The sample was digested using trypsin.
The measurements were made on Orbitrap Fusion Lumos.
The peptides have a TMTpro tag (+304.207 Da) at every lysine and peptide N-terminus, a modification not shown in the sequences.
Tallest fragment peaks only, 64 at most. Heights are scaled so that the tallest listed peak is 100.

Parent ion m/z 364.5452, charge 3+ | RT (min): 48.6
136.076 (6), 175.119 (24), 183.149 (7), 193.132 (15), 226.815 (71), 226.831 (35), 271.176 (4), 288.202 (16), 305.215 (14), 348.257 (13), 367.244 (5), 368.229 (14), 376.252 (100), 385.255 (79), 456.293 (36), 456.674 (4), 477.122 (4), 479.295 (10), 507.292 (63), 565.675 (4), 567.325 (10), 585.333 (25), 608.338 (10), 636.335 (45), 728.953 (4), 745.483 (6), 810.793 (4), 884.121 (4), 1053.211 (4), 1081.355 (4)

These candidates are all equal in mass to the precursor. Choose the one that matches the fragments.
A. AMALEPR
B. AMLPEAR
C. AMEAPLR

C (AMEAPLR).

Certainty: 99%
Labelled peaks: {"y_1": 175.119, "y_3²⁺": 193.132, "y_2-NH3": 271.176, "y_2": 288.202, "cleaved tag": 305.215, "a_1": 348.257, "y_3-H2O": 367.244, "y_3-NH3": 368.229, "b_1": 376.252, "y_3": 385.255, "y_4": 456.293, "a_2": 479.295, "b_2": 507.292, "y_5-H2O": 567.325, "y_5": 585.333, "a_3": 608.338, "b_3": 636.335}